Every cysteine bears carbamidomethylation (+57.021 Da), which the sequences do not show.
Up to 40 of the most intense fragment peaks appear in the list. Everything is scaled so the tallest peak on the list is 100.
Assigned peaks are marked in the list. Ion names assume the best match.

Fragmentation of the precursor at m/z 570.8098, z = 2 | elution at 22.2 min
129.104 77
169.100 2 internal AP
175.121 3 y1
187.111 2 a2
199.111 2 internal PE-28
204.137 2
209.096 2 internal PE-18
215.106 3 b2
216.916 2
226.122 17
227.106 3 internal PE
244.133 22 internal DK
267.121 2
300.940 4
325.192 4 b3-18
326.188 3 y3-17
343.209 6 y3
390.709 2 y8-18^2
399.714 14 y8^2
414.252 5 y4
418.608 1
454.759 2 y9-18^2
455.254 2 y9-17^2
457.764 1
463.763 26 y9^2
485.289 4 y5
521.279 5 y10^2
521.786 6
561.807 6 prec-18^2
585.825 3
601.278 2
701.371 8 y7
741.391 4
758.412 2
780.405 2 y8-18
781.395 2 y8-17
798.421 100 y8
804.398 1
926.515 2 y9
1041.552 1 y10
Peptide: VDKPESAAPAR
Confidence in the match: 99%
Modified residues: none
Theoretical neutral mass: 1139.5935 Da
Error: +10.1 ppm
Source protein: RNA-binding protein S1 (CKN69_09270, A0A2R8A3D4)
Taxon: Carnobacterium divergens
Neutral mass: 1139.605 Da
Peptide ends: one end was not made by the enzyme

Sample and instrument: Experimental condition: material: bacterial cells; medium: meat simulation medium; time: exponential growth phase. The proteins underwent trypsin digestion. The instrument in this experiment was Q Exactive HF-X; ions were fragmented by HCD.